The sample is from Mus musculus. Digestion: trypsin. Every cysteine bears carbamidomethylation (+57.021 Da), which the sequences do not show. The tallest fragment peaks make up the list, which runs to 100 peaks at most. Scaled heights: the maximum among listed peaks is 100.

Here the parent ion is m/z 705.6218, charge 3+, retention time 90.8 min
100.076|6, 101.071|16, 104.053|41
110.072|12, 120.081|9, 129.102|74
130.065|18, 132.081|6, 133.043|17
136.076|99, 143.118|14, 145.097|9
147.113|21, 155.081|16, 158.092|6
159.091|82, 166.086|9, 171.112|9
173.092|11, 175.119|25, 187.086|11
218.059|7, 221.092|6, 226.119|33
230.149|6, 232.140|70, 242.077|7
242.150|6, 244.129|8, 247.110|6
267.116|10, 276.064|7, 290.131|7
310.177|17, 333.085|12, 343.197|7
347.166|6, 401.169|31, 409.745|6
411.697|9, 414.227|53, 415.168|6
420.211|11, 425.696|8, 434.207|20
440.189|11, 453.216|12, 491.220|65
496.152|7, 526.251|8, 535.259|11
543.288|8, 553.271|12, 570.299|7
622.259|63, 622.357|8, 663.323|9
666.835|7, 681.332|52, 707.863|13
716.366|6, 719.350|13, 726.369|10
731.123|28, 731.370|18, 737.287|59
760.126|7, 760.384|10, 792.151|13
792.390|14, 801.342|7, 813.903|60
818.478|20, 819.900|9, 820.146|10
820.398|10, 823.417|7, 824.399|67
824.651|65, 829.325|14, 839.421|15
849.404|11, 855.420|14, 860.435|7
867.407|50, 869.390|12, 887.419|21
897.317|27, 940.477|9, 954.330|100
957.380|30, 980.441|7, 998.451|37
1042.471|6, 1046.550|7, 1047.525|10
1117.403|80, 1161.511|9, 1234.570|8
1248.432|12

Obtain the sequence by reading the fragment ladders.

With a charge of 3+, the precursor at m/z 705.6218 amounts to 2113.844 Da as a neutral molecule.

We read the y series from the C-terminus, starting from water plus a proton (19.018):
y1 175.119: +156.101 = R
y2 232.140: +57.021 = G
y3 347.166: +115.026 = D
y5 491.220: +144.054 = tentatively G + S, order unknown
y6 622.259: +131.039 = M
y7 737.287: +115.028 = D
y8 897.317: +160.030 = C(+57.02)
y9 954.330: +57.013 = G
y10 1117.403: +163.073 = Y
y11 1248.432: +131.029 = M
Intact peptide (MH+) less the final y ion: 866.42 = a gap, not read here

The b ions, taken from the N-terminus, build up from a proton (1.007):
b 440.189: +439.182 = a gap, not read here
b 553.271: +113.082 = L/I
b 681.332: +128.061 = Q
b 867.407: +186.075 = W
b 998.451: +131.044 = M
b 1161.511: +163.060 = Y

Partial sequence: [439.182 Da]LQWMYGCDM[144.054 Da]DGR. L stands for leucine or isoleucine, which have the same mass.

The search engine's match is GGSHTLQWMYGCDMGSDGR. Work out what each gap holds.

GGSHT accounts for the 439.182 gap (calc. 439.182).
GS accounts for the 144.054 gap (calc. 144.053).
Peptide mass: 2113.840 Da (calculated).

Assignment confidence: 99%
What each peak is: 101.071 Q immonium, 104.053 M immonium, 110.072 H immonium, 133.043 C(cam) immonium, 136.076 Y immonium, 158.092 y1-NH3, 159.091 W immonium, 175.119 y1, 218.059 int GC, 221.092 int YG, 232.140 y2, 242.150 int LQ, 276.064 int CD, 333.085 int GCD, 343.197 int TLQ, 347.166 y3, 425.696 b8-NH3++, 440.189 b5, 491.220 y5, 496.152 int YGCD, 535.259 b6-H2O, 553.271 b6, 622.259 y6, 663.323 b7-H2O, 681.332 b7, 737.287 y7, 829.325 y14-H2O++, 849.404 b8-H2O, 867.407 b8, 897.317 y8, 954.330 y9, 957.380 y16++, 980.441 b9-H2O, 998.451 b9, 1117.403 y10, 1161.511 b10, 1248.432 y11